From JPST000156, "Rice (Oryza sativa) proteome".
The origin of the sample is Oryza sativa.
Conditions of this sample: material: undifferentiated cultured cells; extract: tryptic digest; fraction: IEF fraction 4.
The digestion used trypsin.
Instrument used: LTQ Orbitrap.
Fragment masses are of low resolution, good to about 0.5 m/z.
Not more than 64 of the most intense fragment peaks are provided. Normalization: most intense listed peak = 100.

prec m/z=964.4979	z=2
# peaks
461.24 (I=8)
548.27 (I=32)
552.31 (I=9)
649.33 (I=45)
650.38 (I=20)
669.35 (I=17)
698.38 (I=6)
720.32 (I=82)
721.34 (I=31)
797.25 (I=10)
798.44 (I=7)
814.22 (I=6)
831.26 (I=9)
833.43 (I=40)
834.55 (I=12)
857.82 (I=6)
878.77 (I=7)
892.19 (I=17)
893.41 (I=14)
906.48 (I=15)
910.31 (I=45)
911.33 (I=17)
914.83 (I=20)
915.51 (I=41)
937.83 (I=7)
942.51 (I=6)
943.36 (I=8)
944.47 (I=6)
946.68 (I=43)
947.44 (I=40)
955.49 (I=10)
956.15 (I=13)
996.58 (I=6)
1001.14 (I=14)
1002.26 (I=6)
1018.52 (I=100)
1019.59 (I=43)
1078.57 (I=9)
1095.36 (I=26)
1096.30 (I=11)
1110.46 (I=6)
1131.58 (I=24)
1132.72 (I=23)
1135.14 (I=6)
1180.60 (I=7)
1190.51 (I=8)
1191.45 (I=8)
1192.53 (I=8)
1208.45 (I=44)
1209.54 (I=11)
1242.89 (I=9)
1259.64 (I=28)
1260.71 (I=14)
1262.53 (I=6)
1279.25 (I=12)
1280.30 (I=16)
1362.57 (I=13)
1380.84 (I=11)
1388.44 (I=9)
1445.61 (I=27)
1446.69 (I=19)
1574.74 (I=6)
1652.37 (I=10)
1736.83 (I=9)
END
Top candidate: VPASQGEQLGQIATSNATR, probability 0.99
Calculated monoisotopic mass: 1926.9759 Da
Precursor error: +2.8 ppm
Matched intensity: 62%
Backbone bonds with an ion: 9 of 18
Stretches of unproven order: V1-Q5, G6-E7, G10-Q11, N16-R19
Interpreted peaks: 461.24 [y4] | 548.27 [y5] | 649.33 [y6] | 650.38 [y6 M+1] | 669.35 [b7] | 720.32 [y7] | 721.34 [y7 M+1] | 797.25 [b8] | 798.44 [b8 M+1] | 833.43 [y8] | 834.55 [y8 M+1] | 910.31 [b9] | 911.33 [b9 M+1] | 943.36 [y9-H2O] | 955.49 [prec-H2O²⁺] | 1018.52 [y10] | 1019.59 [y10 M+1] | 1078.57 [b11-NH3] | 1131.58 [y11] | 1180.60 [a12] | 1190.51 [b12-H2O] | 1208.45 [b12] | 1209.54 [b12 M+1] | 1259.64 [y12] | 1260.71 [y12 M+1] | 1262.53 [b13-NH3] | 1362.57 [b14-H2O] | 1445.61 [y14] | 1446.69 [y14 M+1] | 1736.83 [b18-NH3]